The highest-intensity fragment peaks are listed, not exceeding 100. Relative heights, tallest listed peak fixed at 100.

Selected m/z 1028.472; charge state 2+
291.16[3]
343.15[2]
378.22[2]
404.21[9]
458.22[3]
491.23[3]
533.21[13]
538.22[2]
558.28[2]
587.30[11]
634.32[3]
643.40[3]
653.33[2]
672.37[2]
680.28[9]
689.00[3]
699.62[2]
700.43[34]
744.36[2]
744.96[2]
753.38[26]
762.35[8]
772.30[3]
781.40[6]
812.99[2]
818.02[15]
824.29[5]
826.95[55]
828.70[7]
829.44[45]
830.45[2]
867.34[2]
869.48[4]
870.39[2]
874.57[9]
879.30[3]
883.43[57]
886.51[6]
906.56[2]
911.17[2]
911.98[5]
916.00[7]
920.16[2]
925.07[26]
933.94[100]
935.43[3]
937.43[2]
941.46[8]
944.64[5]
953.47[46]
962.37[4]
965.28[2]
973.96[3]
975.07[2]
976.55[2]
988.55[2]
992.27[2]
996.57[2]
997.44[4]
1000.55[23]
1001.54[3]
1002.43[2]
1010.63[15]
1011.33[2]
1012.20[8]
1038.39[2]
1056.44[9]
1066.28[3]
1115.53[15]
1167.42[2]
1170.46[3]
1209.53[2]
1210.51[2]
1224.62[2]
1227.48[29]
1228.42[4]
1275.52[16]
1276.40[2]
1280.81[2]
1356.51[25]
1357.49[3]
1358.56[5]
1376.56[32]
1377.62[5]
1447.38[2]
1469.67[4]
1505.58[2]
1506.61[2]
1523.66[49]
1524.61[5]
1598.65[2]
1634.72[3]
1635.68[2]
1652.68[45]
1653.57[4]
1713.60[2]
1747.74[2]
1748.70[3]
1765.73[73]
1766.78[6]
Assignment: [+229.1629]-LDEIEGNDC[+57.0215]TFEITGN (prob. 99%)
Mods: a TMT 6/10/11-plex tag on the N-terminus and carbamidomethylation on C9 | Theoretical neutral mass: 2054.9306 Da | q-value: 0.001 | Taxon: Homo sapiens | Precursor neutral mass: 2054.929 Da
Identified fragments:
291.16 y3
404.21 y4
458.22 b2
533.21 y5
587.30 b3
680.28 y6
700.43 b4
781.40 y7
829.44 b5
830.45 b5 iso1
886.51 b6
941.46 y8
1000.55 b7
1001.54 b7 iso1
1038.39 y9-H2O
1056.44 y9
1115.53 b8
1170.46 y10
1210.51 y11-NH3
1227.48 y11
1228.42 y11 iso1
1275.52 b9
1276.40 b9 iso1
1356.51 y12
1357.49 y12 iso1
1358.56 b10-H2O
1376.56 b10
1377.62 b10 iso1
1469.67 y13
1505.58 b11-H2O
1523.66 b11
1524.61 b11 iso1
1634.72 b12-H2O
1652.68 b12
1653.57 b12 iso1
1713.60 y15
1747.74 b13-H2O
1748.70 b13-NH3
1765.73 b13
1766.78 b13 iso1

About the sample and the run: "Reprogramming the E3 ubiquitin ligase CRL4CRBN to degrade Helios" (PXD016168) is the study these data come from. Organism of origin: Homo sapiens. Conditions of this sample: run type: fraction series; strain: Jurkat; material: cells; health: T-cell acute lymphoblastic leukemia cell line; time: 4 hours; tmt channels: vehicle (DMSO) x3, ALV1 1 µM, ALV2 1 µM; fraction: 4. Peptides were generated by digestion with trypsin. Note that the data were acquired on Orbitrap Fusion Lumos with CID fragmentation. MS2 resolution: low (0.5 m/z tolerance).